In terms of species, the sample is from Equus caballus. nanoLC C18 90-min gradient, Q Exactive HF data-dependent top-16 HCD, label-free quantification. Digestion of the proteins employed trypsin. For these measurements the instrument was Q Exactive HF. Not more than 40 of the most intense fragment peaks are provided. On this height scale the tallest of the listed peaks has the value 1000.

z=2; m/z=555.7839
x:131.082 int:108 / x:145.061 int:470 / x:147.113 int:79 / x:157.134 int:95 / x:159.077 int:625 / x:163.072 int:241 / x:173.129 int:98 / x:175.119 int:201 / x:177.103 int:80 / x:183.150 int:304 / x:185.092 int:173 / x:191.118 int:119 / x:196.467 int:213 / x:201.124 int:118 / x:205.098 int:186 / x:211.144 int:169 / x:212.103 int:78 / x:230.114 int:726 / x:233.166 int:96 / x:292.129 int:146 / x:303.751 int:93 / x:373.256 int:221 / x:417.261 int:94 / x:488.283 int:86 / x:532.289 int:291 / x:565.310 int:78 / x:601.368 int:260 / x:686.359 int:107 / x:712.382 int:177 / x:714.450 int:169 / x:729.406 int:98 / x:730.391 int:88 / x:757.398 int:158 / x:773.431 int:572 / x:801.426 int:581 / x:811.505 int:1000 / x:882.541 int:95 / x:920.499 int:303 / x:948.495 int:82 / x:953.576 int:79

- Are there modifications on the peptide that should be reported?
  Nope.

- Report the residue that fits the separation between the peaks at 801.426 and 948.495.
  The gap is 147.069, which matches phenylalanine (F), residue mass 147.068.

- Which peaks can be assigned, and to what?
  163.072 y2+ +GS, 417.261 b3+ +FLR, 532.289 b4+ +D, 730.391 b6+ +PT, 801.426 b7+ +A, 948.495 b8+ +F, 145.061 y2-H2O+, 292.129 y3-H2O+, 712.382 b6-H2O+, 233.166 a2+, 773.431 a7+, 920.499 a8+

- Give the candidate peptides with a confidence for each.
  FLRDPTAFGS
How sure: very high
Also possible: n/a

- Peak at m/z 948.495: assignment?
  m/z 948.495 is identified as b8+, representing the first 8 residues (FLRDPTAF), charge 1+.